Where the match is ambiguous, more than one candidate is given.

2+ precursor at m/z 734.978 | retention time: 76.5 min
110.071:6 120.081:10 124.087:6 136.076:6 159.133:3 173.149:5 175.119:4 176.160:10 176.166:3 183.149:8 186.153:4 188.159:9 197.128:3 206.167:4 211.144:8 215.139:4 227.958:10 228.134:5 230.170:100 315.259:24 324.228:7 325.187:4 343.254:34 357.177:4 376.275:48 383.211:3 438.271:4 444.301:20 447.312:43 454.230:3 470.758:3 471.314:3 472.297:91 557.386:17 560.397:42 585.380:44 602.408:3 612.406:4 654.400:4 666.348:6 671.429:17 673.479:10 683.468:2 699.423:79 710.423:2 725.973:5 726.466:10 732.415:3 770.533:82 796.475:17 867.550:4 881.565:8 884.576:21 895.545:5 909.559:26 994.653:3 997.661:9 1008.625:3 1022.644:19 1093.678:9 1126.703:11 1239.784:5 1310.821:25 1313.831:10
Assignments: {"y1": 376.275, "y2": 447.312, "y3": 560.397, "y4": 673.479, "y5": 770.533, "y6": 884.576, "y7": 997.661, "y8": 1126.703, "b1": 343.254, "b2": 472.297, "b3": 585.380, "b4": 699.423, "b5": 796.475, "b6": 909.559, "b7": 1022.644, "b8": 1093.678, "y6-NH3": 867.550, "a1": 315.259, "a2": 444.301, "a3": 557.386, "a4": 671.429, "a6": 881.565, "a7": 994.653, "p-H2O++": 725.973, "p-NH3++": 726.466, "PI-CO internal": 183.149, "PI internal": 211.144, "LN internal": 228.134, "PIL internal": 324.228, "LNP internal": 325.187, "ELN internal": 357.177, "LNPI internal": 438.271, "ELNP internal": 454.230, "intact tag": 230.170}
Suggested sequence: [TMT6plex]-LELNPILAK[TMT6plex]
Conf.: near certain, 99%
Monoisotopic mass: 1467.9430 Da | Matched intensity: 84% | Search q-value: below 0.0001 | Protein match: Serine protease inhibitor 88Ea (Spn88Ea, Q9VFC2) | Organism: Drosophila melanogaster | Measured neutral mass: 1467.941 Da

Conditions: This one is from Drosophila melanogaster. Sample conditions: material: embryos; time: 18-24 h after egg laying; extract: anti-HA immunoprecipitation; mixed conditions: BRWD3-HA IP and Oregon-R control IP, 3 replicates each. The protease here was trypsin. Peptides were fragmented with HCD and the spectra were recorded on Orbitrap Fusion.